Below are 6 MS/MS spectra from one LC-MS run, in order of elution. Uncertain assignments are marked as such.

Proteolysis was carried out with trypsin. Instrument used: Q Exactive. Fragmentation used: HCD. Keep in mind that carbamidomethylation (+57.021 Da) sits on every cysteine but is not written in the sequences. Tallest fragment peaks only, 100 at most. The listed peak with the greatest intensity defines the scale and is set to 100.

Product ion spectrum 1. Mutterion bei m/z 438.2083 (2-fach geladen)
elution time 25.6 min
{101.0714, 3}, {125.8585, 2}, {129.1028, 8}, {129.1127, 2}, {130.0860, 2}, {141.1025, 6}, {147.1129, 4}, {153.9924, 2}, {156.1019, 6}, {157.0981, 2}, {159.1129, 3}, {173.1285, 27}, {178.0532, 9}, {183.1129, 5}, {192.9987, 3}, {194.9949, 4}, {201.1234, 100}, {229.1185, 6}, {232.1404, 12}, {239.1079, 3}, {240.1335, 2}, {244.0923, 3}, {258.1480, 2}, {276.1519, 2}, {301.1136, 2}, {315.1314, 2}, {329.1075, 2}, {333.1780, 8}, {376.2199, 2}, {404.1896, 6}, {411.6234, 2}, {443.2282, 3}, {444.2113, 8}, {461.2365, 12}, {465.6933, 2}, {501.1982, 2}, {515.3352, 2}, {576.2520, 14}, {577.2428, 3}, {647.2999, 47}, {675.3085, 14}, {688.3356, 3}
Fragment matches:
y1 147.11
y2 276.15
y3 333.18
y4 461.24
y6 647.30
b2 229.12
y1-H2O 129.10
y1-NH3 130.09
y2-H2O 258.15
y4-H2O 443.23
y4-NH3 444.21
a2 201.12
DQ internal 244.09
DQG internal 301.11
ADQ internal 315.13
imm(Q) 101.07
Leading candidate: DIADQGEK 98%
Explained intensity: 61%
Measured neutral mass: 874.402 Da

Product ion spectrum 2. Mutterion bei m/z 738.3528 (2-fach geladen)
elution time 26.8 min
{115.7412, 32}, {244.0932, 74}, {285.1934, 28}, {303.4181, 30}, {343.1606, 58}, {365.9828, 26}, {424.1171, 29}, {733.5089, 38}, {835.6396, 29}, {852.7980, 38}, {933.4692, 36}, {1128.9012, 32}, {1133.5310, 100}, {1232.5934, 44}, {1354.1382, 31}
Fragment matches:
y8 933.47
y10 1133.53
y11 1232.59
b2 244.09
b3 343.16
Leading candidate: NEVAEEDSEAVKR 90%
Explained intensity: 50%
Measured neutral mass: 1474.691 Da

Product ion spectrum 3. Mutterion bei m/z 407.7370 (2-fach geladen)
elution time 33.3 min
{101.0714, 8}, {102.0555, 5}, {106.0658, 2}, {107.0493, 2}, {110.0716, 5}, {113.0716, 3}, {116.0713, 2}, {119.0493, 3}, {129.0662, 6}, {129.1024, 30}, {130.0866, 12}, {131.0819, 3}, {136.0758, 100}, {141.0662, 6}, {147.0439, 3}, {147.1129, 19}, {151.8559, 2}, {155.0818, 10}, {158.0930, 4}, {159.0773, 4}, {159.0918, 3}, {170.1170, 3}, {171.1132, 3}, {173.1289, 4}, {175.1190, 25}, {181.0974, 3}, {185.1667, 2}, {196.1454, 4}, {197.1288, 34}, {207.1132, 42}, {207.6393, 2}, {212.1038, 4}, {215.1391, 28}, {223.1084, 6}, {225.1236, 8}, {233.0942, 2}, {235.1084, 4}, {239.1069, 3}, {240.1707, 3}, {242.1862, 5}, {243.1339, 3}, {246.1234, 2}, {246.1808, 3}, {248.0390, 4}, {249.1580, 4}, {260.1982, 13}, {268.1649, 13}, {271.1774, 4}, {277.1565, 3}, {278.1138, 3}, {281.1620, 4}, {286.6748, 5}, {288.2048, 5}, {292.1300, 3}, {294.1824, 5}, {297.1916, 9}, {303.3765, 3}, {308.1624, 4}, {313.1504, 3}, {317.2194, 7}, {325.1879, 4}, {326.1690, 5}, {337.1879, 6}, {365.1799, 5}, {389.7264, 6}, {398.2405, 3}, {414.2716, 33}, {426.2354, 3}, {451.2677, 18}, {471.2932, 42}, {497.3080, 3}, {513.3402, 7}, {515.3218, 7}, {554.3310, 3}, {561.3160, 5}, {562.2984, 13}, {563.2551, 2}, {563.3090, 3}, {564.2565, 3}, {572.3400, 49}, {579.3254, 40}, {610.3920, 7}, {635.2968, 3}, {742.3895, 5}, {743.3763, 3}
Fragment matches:
y1 147.11
y2 260.20
y3 317.22
y4 414.27
y4^2 207.64
y5 471.29
y6 572.34
y6^2 286.67
b2 243.13
y1-H2O 129.10
y1-NH3 130.09
y2-H2O 242.19
y6-H2O 554.33
b2-H2O 225.12
b3-H2O 326.17
a1 102.06
a2 215.14
GPG internal 212.10
PGL internal 268.16
TGPG internal 313.15
GPGL internal 325.19
Leading candidate: ELTGPGLK 95%
Explained intensity: 37%
Measured neutral mass: 813.459 Da

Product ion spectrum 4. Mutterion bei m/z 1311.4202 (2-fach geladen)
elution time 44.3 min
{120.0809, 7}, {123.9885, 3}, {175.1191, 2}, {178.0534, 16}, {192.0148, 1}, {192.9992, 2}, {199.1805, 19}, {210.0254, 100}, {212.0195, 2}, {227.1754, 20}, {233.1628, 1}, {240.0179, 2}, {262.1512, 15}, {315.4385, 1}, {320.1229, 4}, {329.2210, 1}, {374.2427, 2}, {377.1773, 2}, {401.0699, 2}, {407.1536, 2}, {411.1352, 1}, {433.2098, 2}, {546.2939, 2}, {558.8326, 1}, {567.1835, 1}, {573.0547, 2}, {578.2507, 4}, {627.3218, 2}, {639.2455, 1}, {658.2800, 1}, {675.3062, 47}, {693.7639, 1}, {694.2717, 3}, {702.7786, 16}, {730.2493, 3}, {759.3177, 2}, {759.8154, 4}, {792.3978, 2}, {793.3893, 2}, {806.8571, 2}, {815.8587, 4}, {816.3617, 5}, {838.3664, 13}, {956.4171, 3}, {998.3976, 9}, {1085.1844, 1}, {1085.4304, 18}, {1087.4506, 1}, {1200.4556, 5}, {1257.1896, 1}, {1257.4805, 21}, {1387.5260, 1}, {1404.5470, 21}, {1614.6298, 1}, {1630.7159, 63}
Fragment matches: nothing assigned
Leading candidate: unidentified
Measured neutral mass: 2620.826 Da

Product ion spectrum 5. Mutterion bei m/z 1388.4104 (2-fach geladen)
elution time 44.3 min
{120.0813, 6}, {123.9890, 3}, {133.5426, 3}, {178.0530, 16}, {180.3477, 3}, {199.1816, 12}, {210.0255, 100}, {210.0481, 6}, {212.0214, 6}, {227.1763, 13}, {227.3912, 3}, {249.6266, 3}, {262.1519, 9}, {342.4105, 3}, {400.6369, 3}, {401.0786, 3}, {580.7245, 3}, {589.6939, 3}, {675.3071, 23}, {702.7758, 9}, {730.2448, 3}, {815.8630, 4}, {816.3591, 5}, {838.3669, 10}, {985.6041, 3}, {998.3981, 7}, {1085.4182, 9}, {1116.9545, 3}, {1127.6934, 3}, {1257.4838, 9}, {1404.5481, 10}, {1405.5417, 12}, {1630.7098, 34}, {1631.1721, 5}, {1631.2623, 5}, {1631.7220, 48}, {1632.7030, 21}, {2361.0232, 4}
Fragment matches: nothing assigned
Leading candidate: unidentified
Measured neutral mass: 2774.806 Da

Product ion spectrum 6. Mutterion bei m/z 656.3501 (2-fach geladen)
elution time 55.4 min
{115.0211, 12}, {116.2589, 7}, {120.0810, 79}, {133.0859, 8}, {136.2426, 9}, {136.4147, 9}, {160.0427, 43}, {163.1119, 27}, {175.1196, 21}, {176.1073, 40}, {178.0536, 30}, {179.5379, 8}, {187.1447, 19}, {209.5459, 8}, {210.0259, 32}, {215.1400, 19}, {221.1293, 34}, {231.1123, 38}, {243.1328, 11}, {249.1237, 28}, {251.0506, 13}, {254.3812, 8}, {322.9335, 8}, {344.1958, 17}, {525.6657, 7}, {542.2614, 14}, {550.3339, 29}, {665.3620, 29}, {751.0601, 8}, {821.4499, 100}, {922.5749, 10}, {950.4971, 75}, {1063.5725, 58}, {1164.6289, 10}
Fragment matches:
y1 175.12
y4 550.33
y5 665.36
y7 821.45
y8 950.50
y9 1063.57
y10 1164.63
b2 249.12
b2-H2O 231.11
b3-H2O 344.20
a2 221.13
TL-CO internal 187.14
TL internal 215.14
LE internal 243.13
imm(F) 120.08
Leading candidate: FTLEGVDYVLR 99%
Explained intensity: 65%
Measured neutral mass: 1310.686 Da